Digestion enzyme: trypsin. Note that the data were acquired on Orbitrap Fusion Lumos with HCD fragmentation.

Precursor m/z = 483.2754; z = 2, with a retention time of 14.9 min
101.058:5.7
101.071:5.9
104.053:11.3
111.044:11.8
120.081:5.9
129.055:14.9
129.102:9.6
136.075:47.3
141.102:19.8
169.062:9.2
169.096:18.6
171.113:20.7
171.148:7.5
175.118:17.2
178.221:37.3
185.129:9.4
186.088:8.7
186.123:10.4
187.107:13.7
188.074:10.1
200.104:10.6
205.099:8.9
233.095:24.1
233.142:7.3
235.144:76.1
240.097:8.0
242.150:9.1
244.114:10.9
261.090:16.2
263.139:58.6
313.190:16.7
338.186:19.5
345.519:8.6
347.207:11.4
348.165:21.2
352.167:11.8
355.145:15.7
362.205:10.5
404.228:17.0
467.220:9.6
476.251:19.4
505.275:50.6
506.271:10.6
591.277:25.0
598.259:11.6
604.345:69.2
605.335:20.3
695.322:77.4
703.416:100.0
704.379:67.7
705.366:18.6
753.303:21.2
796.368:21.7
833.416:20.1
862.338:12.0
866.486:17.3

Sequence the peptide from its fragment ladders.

A precursor at m/z 483.2754 with charge 2+ means a neutral mass of 964.536 Da.

Here is the y series, read from the C-terminus and starting from water plus a proton (19.018):
y1 175.118: +156.100 = R
y3 347.207: +172.089 = a mass that would fit A + T
y4 404.228: +57.021 = G
y5 505.275: +101.047 = T
y6 604.345: +99.070 = V
y7 703.416: +99.071 = V
y8 866.486: +163.070 = Y
Subtracting the last y ion from MH+: 99.06 = V

The b-ion series, read from the N-terminus, with a start of 1.007 (one proton):
b2 263.139: +262.132 = a mass that would fit V + Y
b3 362.205: +99.066 = V

Result: VYVVTG[gap 172.089]R, incomplete where a mass is shown.

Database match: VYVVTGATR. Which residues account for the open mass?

172.089 Da is AT, whose residues add up to 172.085.
Whole peptide: calculated 964.534 Da, measured 964.536.

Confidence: secure
Ions assigned: y1 (175.118); y3 (347.207); y4 (404.228); y5 (505.275); y6 (604.345); y7 (703.416); y8 (866.486); b2 (263.139); b3 (362.205); a2 (235.144); imm(Y) (136.075)